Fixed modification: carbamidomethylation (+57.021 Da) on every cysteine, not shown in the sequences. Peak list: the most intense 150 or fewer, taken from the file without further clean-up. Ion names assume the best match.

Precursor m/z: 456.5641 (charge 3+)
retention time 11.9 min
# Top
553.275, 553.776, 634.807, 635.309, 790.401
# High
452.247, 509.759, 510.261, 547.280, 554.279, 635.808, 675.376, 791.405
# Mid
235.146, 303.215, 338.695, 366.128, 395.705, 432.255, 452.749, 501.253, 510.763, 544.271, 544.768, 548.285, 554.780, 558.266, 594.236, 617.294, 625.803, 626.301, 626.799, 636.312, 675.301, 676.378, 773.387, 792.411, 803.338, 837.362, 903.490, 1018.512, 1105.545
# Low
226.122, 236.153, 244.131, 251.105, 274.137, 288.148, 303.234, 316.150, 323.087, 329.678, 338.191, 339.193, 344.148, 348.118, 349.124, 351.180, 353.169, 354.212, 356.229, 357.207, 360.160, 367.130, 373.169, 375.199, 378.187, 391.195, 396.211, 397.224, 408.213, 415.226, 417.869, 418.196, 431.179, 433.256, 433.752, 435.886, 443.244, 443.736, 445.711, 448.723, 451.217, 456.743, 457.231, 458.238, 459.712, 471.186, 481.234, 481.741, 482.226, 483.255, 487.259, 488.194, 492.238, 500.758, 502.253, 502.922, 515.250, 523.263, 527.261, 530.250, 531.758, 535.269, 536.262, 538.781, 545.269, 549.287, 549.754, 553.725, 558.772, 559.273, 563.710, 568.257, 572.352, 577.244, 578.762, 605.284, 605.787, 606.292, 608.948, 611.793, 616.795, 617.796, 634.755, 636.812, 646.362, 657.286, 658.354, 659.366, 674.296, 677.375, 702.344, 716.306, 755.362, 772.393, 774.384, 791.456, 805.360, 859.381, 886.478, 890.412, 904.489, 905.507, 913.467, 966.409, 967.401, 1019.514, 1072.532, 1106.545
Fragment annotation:
303.215  y(2) +KR
432.255  y(3) +E
547.280  y(4) +D
675.376  y(5) +K
338.191  y(5)^2
790.401  y(6) +D
395.705  y(6)^2
903.490  y(7) +L
452.247  y(7)^2
1018.512  y(8) +D
509.759  y(8)^2
1105.545  y(9) +S
553.275  y(9)^2
634.807  y(10)^2 +Y
415.226  y(3)-NH3
530.250  y(4)-NH3
658.354  y(5)-NH3
329.678  y(5)-NH3^2
772.393  y(6)-H2O
443.244  y(7)-H2O^2
443.736  y(7)-NH3^2
500.758  y(8)-H2O^2
544.271  y(9)-H2O^2
625.803  y(10)-H2O^2
675.301  b(6)-H2O
459.712  b(8)-H2O^2
235.146  a(2)
316.150  SDL internal
348.118  YSD-H2O internal
366.128  YSD internal
373.169  KDE internal
488.194  DKDE internal
349.124  YSD-H2O internal+i
367.130  YSD internal+i
433.256  y(3)+i
452.749  y(7)^2+i
510.261  y(8)^2+i
510.763  y(8)^2+2i
544.768  y(9)-H2O^2+i
545.269  y(9)-H2O^2+2i
548.285  y(4)+i
549.287  y(4)+2i
553.776  y(9)^2+i
554.279  y(9)^2+2i
554.780  y(9)^2+3i
626.301  y(10)-H2O^2+i
626.799  y(10)-H2O^2+2i
635.309  y(10)^2+i
635.808  y(10)^2+2i
636.312  y(10)^2+3i
676.378  y(5)+i
677.375  y(5)+2i
791.405  y(6)+i
792.411  y(6)+2i
904.489  y(7)+i
1019.514  y(8)+i
1106.545  y(9)+i
Peptide: VYSDLDKDEKR, probability 99%
PTMs: none
Monoisotopic mass: 1366.6729 Da
Error: -1.7 ppm
Cleavages seen: 9 of 10
Protein match: ABC transporter-like protein (metN_1, A0A1G5J628)
Location: 64-74
Observed mass: 1366.670 Da
Order not shown by the fragments: K10-R11

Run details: Taxonomy: Flavobacterium sp. F52. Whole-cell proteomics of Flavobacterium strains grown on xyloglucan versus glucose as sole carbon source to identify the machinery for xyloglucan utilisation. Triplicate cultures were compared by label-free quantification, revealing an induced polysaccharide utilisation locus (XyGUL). Sample details: strain: DSM2064 (UW101); material: whole cells; medium: minimal A medium with glucose. Digestion was done with trypsin. Data acquired on Orbitrap Fusion.